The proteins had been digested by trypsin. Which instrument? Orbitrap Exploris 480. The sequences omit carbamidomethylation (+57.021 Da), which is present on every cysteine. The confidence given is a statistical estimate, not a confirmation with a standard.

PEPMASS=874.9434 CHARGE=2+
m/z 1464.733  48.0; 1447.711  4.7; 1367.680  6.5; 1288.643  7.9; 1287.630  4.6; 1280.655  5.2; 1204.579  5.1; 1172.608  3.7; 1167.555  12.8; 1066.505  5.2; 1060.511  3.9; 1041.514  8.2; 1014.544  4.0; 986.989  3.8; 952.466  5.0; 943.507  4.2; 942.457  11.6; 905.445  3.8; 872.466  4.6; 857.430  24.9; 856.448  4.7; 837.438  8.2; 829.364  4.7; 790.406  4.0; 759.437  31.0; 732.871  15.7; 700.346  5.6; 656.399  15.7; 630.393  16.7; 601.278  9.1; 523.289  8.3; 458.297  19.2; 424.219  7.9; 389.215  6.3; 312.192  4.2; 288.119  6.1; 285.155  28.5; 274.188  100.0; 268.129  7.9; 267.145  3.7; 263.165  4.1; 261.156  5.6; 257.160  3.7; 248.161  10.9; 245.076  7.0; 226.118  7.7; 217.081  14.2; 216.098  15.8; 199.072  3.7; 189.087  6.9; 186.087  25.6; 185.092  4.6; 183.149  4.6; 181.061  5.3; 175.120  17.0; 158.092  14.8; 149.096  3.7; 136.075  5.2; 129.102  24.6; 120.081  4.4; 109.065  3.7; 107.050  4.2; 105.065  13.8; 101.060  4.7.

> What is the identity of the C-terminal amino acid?
It is lysine (K).

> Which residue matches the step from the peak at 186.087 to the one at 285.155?
The separation is 99.068, consistent with valine (V) at residue mass 99.068.

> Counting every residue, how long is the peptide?
The peptide is 16 residues long.

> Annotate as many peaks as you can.
261.156 (y_2 +NK) | 424.219 (y_3 +Y) | 523.289 (y_4 +V) | 952.466 (y_8) | 1167.555 (y_10 +TN) | 1280.655 (y_11 +L) | 1367.680 (y_12 +S) | 1464.733 (y_13 +P) | 732.871 (y_13++) | 186.087 (b_2 +NA) | 285.155 (b_3 +V) | 129.102 (y_1-H2O) | 1447.711 (y_13-NH3) | 267.145 (b_3-H2O) | 268.129 (b_3-NH3) | 158.092 (a_2) | 257.160 (a_3) | 136.075 (Imm-Y)

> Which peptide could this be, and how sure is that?
NAVPSLTNDSNIVYNK [99%]

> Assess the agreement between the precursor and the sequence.
Referenced to the computed m/z of 874.9443, the error is -1.0 ppm.

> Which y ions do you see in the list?
y2, y3, y4, y8, y10, y11, y12 and y13.

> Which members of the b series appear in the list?
b2 and b3.

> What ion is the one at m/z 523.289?
For m/z 523.289, the assignment is y_4: the last 4 residues (VYNK), charge 1+.